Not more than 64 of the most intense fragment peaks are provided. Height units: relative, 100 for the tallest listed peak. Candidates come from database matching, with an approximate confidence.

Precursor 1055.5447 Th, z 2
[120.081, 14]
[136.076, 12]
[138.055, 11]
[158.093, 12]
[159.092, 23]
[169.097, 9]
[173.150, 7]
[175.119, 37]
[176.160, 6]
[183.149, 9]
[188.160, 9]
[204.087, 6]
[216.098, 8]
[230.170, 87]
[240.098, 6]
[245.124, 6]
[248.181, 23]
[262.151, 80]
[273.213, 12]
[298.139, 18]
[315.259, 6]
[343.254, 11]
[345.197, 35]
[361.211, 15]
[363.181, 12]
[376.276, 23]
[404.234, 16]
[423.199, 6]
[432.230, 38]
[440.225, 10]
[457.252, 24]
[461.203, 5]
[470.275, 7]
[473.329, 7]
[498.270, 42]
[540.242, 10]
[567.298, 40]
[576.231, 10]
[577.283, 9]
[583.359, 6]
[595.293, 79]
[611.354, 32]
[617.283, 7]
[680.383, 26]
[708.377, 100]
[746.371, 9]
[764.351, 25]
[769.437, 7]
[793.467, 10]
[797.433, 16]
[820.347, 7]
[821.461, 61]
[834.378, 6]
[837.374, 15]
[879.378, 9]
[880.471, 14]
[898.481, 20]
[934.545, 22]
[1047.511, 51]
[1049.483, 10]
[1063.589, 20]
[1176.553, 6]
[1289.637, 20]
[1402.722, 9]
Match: (+229.16)-DSYLILEPLPAEYDSR (almost certain, 99%)
PTMs: a TMT 6/10/11-plex tag on the N-terminus
Precursor error: -4.0 ppm
Matched intensity: 65%
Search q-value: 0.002
Neutral mass: 2109.075 Da
Residues the ladder does not order: P8-L9, P10-E12, Y13-D14
Labelled peaks: 175.119 -> y1, 262.151 -> y2, 540.242 -> y4, 837.374 -> y7, 1047.511 -> y9, 1176.553 -> y10, 1289.637 -> y11, 1402.722 -> y12, 345.197 -> b1, 432.230 -> b2, 595.293 -> b3, 708.377 -> b4, 821.461 -> b5, 934.545 -> b6, 1063.589 -> b7, 158.093 -> y1-NH3, 245.124 -> y2-NH3, 820.347 -> y7-NH3, 577.283 -> b3-H2O, 404.234 -> a2, 567.298 -> a3, 680.383 -> a4, 793.467 -> a5, 169.097 -> int PA, 298.139 -> int PAE, 461.203 -> int PAEY, 576.231 -> int PAEYD, 136.076 -> imm Y, 230.170 -> cleaved tag

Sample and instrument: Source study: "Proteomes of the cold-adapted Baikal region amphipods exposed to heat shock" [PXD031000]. Conditions of this sample: organism: Eulimnogammarus cyaneus; material: whole body; mixed conditions: heat shock (24.6 °C, 24 h), control 6 °C before and after exposition, pooled reference. The enzyme used for digestion was trypsin. The instrument was Q Exactive. The peak lists were processed by MaxQuant, which moves fragments of known charge to their 1+ m/z.